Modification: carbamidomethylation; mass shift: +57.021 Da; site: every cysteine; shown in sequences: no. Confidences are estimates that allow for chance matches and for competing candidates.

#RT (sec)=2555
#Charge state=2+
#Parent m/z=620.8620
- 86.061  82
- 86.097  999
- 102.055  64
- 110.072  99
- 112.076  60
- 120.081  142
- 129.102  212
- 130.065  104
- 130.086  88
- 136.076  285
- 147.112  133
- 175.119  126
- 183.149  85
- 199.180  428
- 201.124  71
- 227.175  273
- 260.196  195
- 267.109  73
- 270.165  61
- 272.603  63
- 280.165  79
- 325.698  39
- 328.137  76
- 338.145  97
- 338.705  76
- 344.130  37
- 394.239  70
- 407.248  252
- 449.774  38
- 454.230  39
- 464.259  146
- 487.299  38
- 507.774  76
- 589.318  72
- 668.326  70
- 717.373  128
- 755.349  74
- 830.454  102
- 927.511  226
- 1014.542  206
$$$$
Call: LLSPLQDVDIK (prob. 99%)
Mods: none
Molecular formula: C56H97N13O18
Monoisotopic mass: 1239.7075 Da
Precursor mass error: +1.6 ppm
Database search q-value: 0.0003
Protein match: Lysine-specific demethylase 5B (KDM5B, Q9UGL1)
Protein positions: 1167-1177
Taxon: Homo sapiens
Precursor neutral mass: 1239.709 Da
Order not fixed by the main ion series: D7-D9
Fragment ions: 86.097: imm(L/I) | 129.102: y1-H2O | 130.086: y1-NH3 | 147.112: y1 | 199.180: a2 | 201.124: int. LS | 227.175: b2 | 260.196: y2 | 454.230: int. PLQD | 464.259: y8^2 | 507.774: y9^2 | 589.318: y5 | 668.326: int. PLQDVD | 717.373: y6 | 830.454: y7 | 927.511: y8 | 1014.542: y9

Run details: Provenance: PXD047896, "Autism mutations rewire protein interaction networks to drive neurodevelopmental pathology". Organism(s): Homo sapiens. Enzymatic digestion was performed using trypsin. Fragmented using HCD.